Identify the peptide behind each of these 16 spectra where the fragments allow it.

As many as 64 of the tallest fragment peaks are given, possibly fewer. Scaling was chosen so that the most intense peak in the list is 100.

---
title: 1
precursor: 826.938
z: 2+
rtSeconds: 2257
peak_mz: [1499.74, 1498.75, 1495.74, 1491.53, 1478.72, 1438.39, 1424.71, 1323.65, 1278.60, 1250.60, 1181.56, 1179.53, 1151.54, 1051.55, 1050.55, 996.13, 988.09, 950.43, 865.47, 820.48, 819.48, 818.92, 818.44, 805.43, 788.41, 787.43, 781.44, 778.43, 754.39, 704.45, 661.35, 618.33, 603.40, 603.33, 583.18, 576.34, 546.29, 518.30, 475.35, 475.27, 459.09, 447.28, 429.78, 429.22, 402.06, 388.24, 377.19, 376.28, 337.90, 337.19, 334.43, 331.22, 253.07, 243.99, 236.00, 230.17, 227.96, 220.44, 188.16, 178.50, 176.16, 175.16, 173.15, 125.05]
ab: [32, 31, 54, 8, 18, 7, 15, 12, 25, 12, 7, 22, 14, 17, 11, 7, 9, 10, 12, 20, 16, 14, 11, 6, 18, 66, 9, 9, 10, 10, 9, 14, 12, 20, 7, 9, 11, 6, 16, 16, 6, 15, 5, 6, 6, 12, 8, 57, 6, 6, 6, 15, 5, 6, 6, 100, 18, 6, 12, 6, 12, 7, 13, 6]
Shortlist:
#1 [TMT6plex]-TGSQGQC[Carbamidomethyl]TQ[Deamidated]VK[TMT6plex] (prob. 50%)
#2 [TMT6plex]-TGSQGQ[Deamidated]C[Carbamidomethyl]TQVK[TMT6plex] (prob. 40%)
Ions assigned (best match):
cleaved tag	230.17
b1	331.22
y1	376.28
b2	388.24
a3	447.28
b3	475.27
y2	475.35
b4	603.33
b6	788.41
p-17^2+	818.44
y5	865.47
y7	1050.55

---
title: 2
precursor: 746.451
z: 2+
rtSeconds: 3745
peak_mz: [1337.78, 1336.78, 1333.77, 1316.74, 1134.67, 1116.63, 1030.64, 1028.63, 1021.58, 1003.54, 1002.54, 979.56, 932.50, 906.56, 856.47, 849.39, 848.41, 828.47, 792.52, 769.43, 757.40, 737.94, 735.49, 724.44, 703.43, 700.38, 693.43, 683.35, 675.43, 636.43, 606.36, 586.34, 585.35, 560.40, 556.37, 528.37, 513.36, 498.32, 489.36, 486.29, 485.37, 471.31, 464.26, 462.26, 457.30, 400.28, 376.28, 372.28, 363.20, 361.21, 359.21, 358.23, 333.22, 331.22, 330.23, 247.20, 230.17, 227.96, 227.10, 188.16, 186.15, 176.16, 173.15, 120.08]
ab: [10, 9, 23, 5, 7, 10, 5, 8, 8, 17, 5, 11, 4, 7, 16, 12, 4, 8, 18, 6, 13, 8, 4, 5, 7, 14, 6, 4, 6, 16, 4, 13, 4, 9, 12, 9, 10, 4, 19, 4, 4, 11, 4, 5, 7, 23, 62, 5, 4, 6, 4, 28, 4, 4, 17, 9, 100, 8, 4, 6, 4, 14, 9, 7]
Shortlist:
#1 [TMT6plex]-QIN[Deamidated]NGVFIK[TMT6plex] (prob. 75%)
#2 [TMT6plex]-QINN[Deamidated]GVFIK[TMT6plex] (prob. 25%)
These differ only in where the modification sits.
Ions assigned (best match):
imm. F	120.08
cleaved tag	230.17
a1	330.23
b1	358.23
y1	376.28
b2	471.31
y2	489.36
b3	586.34
y3	636.43
b4-17	683.35
b4	700.38
y4	735.49
p-17^2+	737.94
b5	757.40
y5	792.52
a6	828.47
b6	856.47
y6	906.56
b7	1003.54
y7	1021.58
b8	1116.63
y8	1134.67

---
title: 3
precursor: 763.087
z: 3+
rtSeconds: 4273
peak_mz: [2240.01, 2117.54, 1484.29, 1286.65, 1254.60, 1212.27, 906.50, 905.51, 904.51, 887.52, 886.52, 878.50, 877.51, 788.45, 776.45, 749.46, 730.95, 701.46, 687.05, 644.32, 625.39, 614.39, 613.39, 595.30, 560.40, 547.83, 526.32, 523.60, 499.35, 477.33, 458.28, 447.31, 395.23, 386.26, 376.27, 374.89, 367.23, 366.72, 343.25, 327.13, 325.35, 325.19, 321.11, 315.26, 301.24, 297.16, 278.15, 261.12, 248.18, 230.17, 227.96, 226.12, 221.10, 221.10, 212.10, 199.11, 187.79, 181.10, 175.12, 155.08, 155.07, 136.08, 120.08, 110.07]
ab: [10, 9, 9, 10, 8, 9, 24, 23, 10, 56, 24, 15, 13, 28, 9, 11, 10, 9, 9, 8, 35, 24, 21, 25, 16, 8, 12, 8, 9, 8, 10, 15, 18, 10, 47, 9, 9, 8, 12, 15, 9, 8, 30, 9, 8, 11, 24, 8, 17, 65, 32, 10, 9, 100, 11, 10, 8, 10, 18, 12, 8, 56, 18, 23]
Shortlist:
#1 [TMT6plex]-APQVYVLPPPEEEMTK[TMT6plex] selected as M+1 (prob. 99%)
Ions assigned:
imm. Y	136.08
cleaved tag	230.17
int(PQV)	325.19
y1	376.27
y2	477.33
b3	526.32
y8^2+	595.30
b4	625.39
b5	788.45
b6	887.52
y9	1286.65

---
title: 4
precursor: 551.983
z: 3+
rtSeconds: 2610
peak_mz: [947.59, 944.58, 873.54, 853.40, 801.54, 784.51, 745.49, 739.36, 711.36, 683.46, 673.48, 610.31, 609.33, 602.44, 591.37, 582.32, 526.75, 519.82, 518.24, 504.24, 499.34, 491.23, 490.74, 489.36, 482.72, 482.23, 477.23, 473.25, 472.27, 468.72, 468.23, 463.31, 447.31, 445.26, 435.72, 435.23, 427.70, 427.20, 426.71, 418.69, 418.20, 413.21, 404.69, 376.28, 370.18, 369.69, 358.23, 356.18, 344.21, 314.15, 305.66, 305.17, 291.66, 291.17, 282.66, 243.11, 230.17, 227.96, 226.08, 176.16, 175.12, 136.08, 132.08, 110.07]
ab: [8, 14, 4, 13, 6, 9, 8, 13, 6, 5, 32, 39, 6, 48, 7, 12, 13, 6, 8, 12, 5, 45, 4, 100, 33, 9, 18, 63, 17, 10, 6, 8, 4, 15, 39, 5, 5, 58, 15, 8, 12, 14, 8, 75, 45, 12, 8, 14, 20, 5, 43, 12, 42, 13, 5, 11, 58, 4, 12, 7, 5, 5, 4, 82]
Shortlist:
#1 [TMT6plex]-NQ[Deamidated]HENQAILK[TMT6plex] (prob. 95%)
Ions assigned:
imm. H	110.07
cleaved tag	230.17
int(NQ)	243.11
b3^2+	305.66
int(NQA)	314.15
b1	344.21
b4^2+	370.18
y1	376.28
b5-18^2+	418.20
b5-17^2+	418.69
b5^2+	427.20
a2	445.26
b2	473.25
b6-18^2+	482.23
b6-17^2+	482.72
y2	489.36
b6^2+	491.23
b7-17^2+	518.24
b7^2+	526.75
a3	582.32
y3	602.44
b3	610.31
y4	673.48
a4	711.36
b4	739.36
y5-17	784.51
y5	801.54
b5	853.40

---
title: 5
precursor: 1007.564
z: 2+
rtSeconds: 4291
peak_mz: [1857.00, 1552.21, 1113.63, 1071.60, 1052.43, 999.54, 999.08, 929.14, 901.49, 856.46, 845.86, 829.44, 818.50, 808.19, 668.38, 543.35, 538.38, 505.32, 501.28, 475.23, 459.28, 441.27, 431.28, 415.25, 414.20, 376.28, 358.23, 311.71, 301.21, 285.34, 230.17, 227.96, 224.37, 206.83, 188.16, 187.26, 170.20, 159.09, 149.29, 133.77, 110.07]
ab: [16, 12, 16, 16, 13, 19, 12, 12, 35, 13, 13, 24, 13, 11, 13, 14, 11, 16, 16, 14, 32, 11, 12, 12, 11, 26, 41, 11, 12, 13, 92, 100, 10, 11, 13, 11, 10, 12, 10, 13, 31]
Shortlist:
#1 [TMT6plex]-QTPSWLGLPNNAEK[TMT6plex] selected as M+1 (prob. 99%)
Ions assigned:
imm. W	159.09
cleaved tag	230.17
b1	358.23
y1	376.28
a2	431.28
b2-18	441.27
b2	459.28
y2	505.32
b5	829.44
y6	901.49
b7	999.54
y8	1071.60

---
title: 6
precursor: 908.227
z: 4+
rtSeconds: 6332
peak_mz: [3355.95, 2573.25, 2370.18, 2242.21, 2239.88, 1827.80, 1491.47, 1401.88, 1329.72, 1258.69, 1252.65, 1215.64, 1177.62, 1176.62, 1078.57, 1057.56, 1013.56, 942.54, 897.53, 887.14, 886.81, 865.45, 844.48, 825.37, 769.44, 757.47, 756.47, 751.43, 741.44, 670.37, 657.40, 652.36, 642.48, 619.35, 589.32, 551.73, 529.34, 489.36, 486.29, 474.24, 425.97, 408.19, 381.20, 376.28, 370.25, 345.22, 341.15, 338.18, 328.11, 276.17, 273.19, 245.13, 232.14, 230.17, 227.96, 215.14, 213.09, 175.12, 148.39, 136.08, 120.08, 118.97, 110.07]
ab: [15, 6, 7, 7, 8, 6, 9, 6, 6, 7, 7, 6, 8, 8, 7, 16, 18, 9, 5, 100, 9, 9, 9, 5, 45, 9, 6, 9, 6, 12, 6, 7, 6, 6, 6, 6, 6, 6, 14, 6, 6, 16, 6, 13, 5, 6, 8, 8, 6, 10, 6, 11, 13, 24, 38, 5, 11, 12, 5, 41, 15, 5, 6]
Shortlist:
#1 [TMT6plex]-QQPSVPFYVVTQGEGPDQLATVDADVQAILGR selected as M+2 (prob. 85%)
#2 other (prob. 15%)
Ions assigned:
imm. F	120.08
imm. Y	136.08
y1	175.12
cleaved tag	230.17
y2	232.14
int(PDQ)	341.15
y3	345.22
int(PFY)	408.19
b2	486.29
y5	529.34
b4-18	652.36
y6	657.40
b4	670.37
a5	741.44
b5-18	751.43
y7	756.47
y7 isotope	757.47
b5	769.44
y9	942.54
b7	1013.56
y10	1057.56
b8	1176.62
b8 isotope	1177.62

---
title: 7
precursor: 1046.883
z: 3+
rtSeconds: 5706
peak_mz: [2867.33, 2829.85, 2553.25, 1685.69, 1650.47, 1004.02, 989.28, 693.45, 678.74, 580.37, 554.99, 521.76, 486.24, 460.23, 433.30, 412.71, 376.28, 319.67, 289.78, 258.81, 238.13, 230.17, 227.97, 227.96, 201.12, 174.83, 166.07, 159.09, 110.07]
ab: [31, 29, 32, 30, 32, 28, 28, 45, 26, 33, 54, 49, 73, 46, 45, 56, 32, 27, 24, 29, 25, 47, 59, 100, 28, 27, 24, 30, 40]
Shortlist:
#1 [TMT6plex]-DDLHNFAISNSAIEQVMTTQLFGK[TMT6plex] selected as M+1 (prob. 85%)
#2 other (prob. 15%)
Ions assigned:
imm. H	110.07
cleaved tag	230.17
y1	376.28
b5^2+	412.71
y2	433.30
b2	460.23
b6^2+	486.24
b7^2+	521.76
y3	580.37
y4	693.45

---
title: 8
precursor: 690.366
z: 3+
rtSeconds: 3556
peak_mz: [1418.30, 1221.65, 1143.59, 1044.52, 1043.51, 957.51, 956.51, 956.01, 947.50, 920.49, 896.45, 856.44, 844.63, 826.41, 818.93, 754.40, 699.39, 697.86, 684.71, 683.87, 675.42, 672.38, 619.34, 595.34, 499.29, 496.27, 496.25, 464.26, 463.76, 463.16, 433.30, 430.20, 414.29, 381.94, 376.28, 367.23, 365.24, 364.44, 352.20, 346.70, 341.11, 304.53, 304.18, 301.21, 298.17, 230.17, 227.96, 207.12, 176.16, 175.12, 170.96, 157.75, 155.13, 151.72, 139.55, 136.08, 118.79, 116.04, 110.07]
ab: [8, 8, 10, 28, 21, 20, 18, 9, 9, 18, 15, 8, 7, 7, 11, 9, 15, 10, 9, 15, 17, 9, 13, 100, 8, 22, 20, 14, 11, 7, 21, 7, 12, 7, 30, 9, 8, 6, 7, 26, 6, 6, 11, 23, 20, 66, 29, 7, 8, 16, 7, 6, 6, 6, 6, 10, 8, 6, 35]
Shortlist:
#1 [TMT6plex]-HEVPPHVFAITDSAYR selected as M+1 (prob. 99%)
Ions assigned:
imm. H	110.07
imm. Y	136.08
y1	175.12
cleaved tag	230.17
b3^2+	298.17
b4^2+	346.70
b1	367.23
b6^2+	463.76
b6^2+ isotope	464.26
y4	496.25
b2	496.27
b3	595.34
y8	896.45
y9	1043.51
y9 isotope	1044.52

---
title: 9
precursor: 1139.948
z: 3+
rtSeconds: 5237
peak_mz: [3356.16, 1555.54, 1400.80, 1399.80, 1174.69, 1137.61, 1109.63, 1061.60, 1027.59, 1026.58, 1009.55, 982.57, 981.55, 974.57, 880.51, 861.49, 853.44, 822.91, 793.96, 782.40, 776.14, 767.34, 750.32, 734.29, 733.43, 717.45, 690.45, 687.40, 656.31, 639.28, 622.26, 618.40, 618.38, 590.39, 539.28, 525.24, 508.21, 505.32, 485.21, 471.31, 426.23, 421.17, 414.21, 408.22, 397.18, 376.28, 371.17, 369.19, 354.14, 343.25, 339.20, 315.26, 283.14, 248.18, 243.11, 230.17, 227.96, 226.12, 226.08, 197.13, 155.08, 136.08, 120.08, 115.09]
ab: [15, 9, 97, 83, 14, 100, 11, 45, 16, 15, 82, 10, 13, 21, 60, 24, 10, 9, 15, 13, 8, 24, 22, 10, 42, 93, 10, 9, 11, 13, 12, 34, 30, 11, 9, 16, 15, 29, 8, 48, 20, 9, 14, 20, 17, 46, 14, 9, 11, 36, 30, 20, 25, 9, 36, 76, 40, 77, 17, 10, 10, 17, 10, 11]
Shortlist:
#1 [TMT6plex]-IQFVYEQPGQNQNQIPQISIQDLEK[TMT6plex] selected as M+2 (prob. 90%)
Ions assigned:
imm. F	120.08
imm. Y	136.08
int(PG)	155.08
int(QP)	226.12
cleaved tag	230.17
int(QN)	243.11
int(QPG)	283.14
a1	315.26
int(QIP)	339.20
b1	343.25
int(QNQ)	371.17
y1	376.28
int(PGQN)	397.18
int(YEQ)	421.17
int(PQIS)	426.23
b2	471.31
int(QNQN)	485.21
y2	505.32
int(PGQNQ)	525.24
a3	590.39
b3	618.38
y3	618.40
int(PGQNQN)	639.28
b4	717.45
y4	733.43
y5	861.49
b5	880.51
y6	974.57
a6	981.55
b6	1009.55
y7	1061.60
b7	1137.61
y8	1174.69
y10	1399.80
y10 isotope	1400.80

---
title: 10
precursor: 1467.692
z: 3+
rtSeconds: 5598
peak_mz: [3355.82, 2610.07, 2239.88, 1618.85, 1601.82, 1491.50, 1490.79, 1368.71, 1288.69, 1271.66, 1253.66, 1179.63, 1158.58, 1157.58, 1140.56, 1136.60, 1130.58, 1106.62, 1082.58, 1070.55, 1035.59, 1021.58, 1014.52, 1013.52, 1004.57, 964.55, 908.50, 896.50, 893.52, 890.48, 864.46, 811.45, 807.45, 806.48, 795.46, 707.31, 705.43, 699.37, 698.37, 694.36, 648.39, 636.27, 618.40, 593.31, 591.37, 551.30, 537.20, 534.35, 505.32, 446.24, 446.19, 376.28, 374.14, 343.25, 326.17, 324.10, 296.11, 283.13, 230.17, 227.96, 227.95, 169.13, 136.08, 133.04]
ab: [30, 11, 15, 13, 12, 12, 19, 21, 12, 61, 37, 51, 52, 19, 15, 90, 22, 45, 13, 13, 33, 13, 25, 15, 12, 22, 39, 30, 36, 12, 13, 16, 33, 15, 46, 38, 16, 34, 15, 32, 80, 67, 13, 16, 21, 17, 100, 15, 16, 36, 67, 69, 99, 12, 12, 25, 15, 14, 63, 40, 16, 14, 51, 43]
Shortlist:
#1 [TMT6plex]-TDFTLTIDPVEADDAATYYC[Carbamidomethyl]QQNNEDPWTFGGGTK[TMT6plex] selected as M+2 (prob. 85%)
#2 other (prob. 15%)
Ions assigned:
imm. C(cam)	133.04
imm. Y	136.08
cleaved tag	230.17
int(IDP)	326.17
y1	376.28
b2	446.24
y3	534.35
y4	591.37
b3	593.31
y5	648.39
b4	694.36
y6	795.46
b5	807.45
b6-18	890.48
y7	896.50
b6	908.50
b7	1021.58
y8	1082.58
b8	1136.60
y9	1179.63

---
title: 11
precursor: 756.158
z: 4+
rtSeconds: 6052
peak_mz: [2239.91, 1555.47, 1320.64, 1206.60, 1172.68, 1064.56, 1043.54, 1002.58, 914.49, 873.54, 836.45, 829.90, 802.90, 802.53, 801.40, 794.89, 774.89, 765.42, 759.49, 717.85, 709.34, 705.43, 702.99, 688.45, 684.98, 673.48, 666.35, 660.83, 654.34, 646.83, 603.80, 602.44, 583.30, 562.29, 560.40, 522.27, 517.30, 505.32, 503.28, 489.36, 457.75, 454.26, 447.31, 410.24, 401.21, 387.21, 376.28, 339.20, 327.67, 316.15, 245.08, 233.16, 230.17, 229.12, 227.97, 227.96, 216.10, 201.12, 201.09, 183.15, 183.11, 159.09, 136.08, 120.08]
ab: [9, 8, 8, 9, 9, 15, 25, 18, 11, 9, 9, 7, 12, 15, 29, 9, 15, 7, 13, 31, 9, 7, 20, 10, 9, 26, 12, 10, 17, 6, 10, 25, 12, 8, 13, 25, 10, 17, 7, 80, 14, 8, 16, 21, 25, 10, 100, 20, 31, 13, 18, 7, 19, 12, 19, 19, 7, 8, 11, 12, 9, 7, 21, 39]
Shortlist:
#1 [TMT6plex]-SHEAFLEYNNLGASLDEVEAILK[TMT6plex] selected as M+1 (prob. 99%)
Ions assigned:
imm. F	120.08
imm. Y	136.08
int(SL-18)	183.11
int(EA)	201.09
int(SL)	201.12
int(GAS)	216.10
int(LD)	229.12
cleaved tag	230.17
int(DE)	245.08
int(SLD)	316.15
b4^2+	327.67
y1	376.28
b5^2+	401.21
b2	454.26
b6^2+	457.75
y2	489.36
b7^2+	522.27
b3	583.30
y3	602.44
b8^2+	603.80
b4	654.34
b9^2+	660.83
y4	673.48
b10-17^2+	709.34
b10^2+	717.85
b5	801.40
y5	802.53
b12^2+	802.90
b13-17^2+	829.90
b6	914.49
b7	1043.54
b8	1206.60
b9	1320.64

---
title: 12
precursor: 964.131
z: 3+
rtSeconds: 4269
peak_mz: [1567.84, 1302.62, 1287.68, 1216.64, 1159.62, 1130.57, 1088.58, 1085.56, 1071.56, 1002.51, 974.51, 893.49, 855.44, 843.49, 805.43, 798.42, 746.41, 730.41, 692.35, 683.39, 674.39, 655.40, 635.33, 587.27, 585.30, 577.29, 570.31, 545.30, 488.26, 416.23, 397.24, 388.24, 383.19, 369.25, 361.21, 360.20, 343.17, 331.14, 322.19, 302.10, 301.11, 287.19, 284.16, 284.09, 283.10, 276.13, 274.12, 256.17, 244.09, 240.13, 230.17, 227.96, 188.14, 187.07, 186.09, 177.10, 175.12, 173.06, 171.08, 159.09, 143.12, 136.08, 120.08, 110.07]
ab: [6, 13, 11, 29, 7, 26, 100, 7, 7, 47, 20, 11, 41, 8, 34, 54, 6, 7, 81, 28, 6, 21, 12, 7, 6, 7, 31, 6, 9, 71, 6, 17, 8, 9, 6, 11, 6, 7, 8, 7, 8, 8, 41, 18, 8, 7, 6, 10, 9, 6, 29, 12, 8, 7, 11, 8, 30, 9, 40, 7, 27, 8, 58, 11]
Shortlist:
#1 [TMT6plex]-GEPGLDGFQGEEGDGGAP[Oxidation]GLIGFQGQR (prob. 70%)
#2 other (prob. 30%)
Ions assigned:
imm. F	120.08
int(P[Oxidation]G)	171.08
int(DG)	173.06
y1	175.12
int(QG)	186.09
int(GE)	187.07
cleaved tag	230.17
int(FQ)	276.13
int(EGD-18)	284.09
int(P[Oxidation]GL)	284.16
b1	287.19
int(DGGA)	301.11
int(EGD)	302.10
y3-17	343.17
y3	360.20
int(PGLD)	383.19
a2	388.24
int(P[Oxidation]GLI)	397.24
b2	416.23
y4	488.26
b4	570.31
y5	635.33
a5	655.40
b5	683.39
y6	692.35
b6	798.42
y7	805.43
b7	855.44
a8	974.51
b8	1002.51
y10-17	1071.56
y10	1088.58
b9	1130.57
y11	1159.62
y12	1216.64

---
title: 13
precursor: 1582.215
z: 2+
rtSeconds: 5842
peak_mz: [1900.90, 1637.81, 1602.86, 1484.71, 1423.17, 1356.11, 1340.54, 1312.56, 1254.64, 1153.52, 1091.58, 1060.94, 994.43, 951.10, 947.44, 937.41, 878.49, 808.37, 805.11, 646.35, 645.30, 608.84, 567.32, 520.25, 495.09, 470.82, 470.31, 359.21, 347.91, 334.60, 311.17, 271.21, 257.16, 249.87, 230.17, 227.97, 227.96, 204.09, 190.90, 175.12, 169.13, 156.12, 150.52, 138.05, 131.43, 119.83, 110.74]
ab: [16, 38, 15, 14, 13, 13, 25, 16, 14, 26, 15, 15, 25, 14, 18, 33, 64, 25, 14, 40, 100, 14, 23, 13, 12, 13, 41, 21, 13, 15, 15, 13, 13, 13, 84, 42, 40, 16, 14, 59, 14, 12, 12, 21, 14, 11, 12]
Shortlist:
#1 [TMT6plex]-EGNDYEGWC[Carbamidomethyl]WPGAASYPDFFNPVVR selected as M+1 (prob. 90%)
Ions assigned:
y1	175.12
cleaved tag	230.17
y2-17	257.16
int(NPV)	311.17
b1	359.21
y4	470.31
y5-17	567.32
b4	645.30
b5	808.37
y7	878.49
b6	937.41
b7	994.43
b9	1340.54

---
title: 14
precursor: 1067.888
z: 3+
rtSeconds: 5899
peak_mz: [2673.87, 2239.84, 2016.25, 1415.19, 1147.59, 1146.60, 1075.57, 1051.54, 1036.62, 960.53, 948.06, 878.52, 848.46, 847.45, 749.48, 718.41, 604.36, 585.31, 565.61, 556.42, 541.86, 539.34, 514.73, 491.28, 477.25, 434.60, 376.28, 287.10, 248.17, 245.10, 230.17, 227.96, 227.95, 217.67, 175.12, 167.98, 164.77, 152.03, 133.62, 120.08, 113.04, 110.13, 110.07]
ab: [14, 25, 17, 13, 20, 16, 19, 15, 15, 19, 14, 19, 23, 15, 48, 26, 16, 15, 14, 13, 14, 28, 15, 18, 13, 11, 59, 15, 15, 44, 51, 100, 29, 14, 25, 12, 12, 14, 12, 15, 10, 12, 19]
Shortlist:
#1 [TMT6plex]-NFINELDAIDNGVPM[Oxidation]FEGVEPIYK[TMT6plex] selected as M+3 (prob. 65%)
#2 [TMT6plex]-NFINELDAIDN[Deamidated]GVPM[Oxidation]FEGVEPIYK[TMT6plex] selected as M+2 (prob. 10%)
#3 [TMT6plex]-NFINELDAIDNGVP[Oxidation]MFEGVEPIYK[TMT6plex] selected as M+3 (prob. 10%)
Ions assigned (best match):
imm. F	120.08
cleaved tag	230.17
int(DNG)	287.10
y1	376.28
b2	491.28
y2	539.34
b3	604.36
b4	718.41
y4	749.48
b5	847.45
b5 isotope	848.46
y5	878.52
b6	960.53
b7	1075.57
b8	1146.60

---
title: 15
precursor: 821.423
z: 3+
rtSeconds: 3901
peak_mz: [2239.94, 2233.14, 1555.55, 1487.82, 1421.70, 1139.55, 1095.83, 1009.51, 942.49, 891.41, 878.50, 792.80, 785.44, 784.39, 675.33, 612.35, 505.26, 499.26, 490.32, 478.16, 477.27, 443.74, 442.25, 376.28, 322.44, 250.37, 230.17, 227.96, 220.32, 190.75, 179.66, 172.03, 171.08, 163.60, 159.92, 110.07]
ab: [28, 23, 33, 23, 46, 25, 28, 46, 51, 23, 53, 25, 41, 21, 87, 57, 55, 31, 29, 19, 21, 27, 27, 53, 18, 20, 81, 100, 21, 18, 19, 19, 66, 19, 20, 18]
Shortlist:
#1 [TMT6plex]-M[Oxidation]GAP[Oxidation]GPIGVP[Oxidation]GLEGPAGDIGPP[Oxidation]GR (prob. 35%)
#2 other (prob. 65%)
Ions assigned:
cleaved tag	230.17
y4	442.25
a3	477.27
y5	499.26
b3	505.26
y6	612.35
b5	675.33
y8	784.39
b8-64	878.50
b8	942.49
y11	1009.51
y15	1421.70

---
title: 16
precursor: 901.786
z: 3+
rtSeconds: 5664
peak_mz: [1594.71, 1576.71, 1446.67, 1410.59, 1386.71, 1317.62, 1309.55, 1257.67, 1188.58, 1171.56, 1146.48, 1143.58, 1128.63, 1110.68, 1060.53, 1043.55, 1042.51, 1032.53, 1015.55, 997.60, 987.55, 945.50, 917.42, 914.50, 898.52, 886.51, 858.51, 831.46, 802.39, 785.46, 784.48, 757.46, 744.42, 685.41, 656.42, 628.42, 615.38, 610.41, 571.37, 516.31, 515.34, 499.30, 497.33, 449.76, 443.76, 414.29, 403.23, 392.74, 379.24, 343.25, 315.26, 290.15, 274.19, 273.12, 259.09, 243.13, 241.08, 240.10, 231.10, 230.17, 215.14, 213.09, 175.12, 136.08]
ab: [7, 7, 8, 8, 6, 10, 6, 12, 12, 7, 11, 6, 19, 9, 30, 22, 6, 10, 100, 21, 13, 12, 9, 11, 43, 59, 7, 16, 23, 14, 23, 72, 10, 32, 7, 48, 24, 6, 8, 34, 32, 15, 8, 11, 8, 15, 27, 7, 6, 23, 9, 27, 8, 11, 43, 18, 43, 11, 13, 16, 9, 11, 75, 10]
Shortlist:
#1 [TMT6plex]-IATLEEELEEEQS[Formyl]NSEVLLDR (prob. 90%)
Ions assigned:
y1	175.12
int(TL)	215.14
cleaved tag	230.17
int(EE-28)	231.10
int(EE-18)	241.08
int(LE)	243.13
int(EE)	259.09
y2-17	273.12
y2	290.15
a1	315.26
b1	343.25
y3	403.23
b2	414.29
b3-18	497.33
b3	515.34
y4	516.31
b4-18	610.41
y5	615.38
b4	628.42
y6	744.42
b5	757.46
y7	831.46
a6	858.51
b6	886.51
y8	945.50
a7	987.55
b7	1015.55
y9-18	1042.51
y9	1060.53
b8	1128.63
y10-17	1171.56
y10	1188.58
b9	1257.67
y11	1317.62
b10	1386.71
y12	1446.67

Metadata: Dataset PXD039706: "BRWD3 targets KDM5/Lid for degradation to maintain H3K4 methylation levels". The sample material stems from Drosophila melanogaster. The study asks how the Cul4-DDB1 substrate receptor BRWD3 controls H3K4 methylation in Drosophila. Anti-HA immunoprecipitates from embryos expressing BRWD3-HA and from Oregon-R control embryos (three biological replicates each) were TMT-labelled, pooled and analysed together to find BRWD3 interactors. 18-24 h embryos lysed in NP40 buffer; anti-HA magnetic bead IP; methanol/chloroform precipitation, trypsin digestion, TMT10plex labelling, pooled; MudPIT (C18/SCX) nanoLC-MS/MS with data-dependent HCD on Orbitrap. Sample conditions: material: embryos; time: 18-24 h after egg laying; extract: anti-HA immunoprecipitation; mixed conditions: BRWD3-HA IP and Oregon-R control IP, 3 replicates each. The digest was prepared with trypsin. Run on Orbitrap Fusion, fragmented with HCD.